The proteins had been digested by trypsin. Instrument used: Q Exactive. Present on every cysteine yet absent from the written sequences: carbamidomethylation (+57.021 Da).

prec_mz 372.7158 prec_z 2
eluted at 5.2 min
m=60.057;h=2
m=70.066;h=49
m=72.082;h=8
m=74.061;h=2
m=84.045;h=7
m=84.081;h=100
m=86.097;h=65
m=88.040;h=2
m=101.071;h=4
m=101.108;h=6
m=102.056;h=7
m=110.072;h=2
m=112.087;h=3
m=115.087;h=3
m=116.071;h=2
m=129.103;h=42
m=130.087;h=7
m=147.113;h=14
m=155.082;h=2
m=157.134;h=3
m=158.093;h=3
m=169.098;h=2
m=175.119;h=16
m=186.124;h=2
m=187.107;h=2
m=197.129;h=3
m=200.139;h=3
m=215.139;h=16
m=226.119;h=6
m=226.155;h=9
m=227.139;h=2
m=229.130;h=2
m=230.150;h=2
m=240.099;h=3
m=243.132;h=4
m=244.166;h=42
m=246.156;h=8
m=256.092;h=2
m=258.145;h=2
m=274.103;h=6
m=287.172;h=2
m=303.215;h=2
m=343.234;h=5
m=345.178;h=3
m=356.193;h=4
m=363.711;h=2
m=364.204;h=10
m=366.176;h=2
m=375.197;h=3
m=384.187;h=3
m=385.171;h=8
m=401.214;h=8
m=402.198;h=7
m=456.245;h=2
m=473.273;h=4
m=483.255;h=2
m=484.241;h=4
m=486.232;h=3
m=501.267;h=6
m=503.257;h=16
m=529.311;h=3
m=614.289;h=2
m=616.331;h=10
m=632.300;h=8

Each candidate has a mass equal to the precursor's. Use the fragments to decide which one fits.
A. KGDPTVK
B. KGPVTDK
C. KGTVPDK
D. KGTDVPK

Choose D, KGTDVPK. A count of matched b and y ions gives 3 for A, 3 for B, 4 for C and 8 for D.

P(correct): 99%
Peak assignments: {"Imm-K-NH3": 84.081, "Imm-P": 70.066, "y(2)": 244.166, "y(1)-H2O": 129.103, "y(1)": 147.113, "y(6)": 616.331, "precursor-NH3++": 364.204, "y(2)-H2O": 226.155, "Imm-V": 72.082, "b(4)-NH3": 385.171, "y(1)-NH3": 130.087, "b(4)": 402.198, "b(5)": 501.267, "a(1)": 101.108, "GTD internal": 274.103, "y(3)": 343.234, "b(5)-NH3": 484.241, "a(5)": 473.273, "b(4)-H2O": 384.187, "GTD-H2O internal": 256.092, "b(2)-NH3": 169.098, "Imm-T": 74.061, "Imm-D": 88.040, "b(5)-H2O": 483.255, "precursor-H2O++": 363.711, "b(2)": 186.124, "y(2)-NH3": 227.139, "b(3)": 287.172}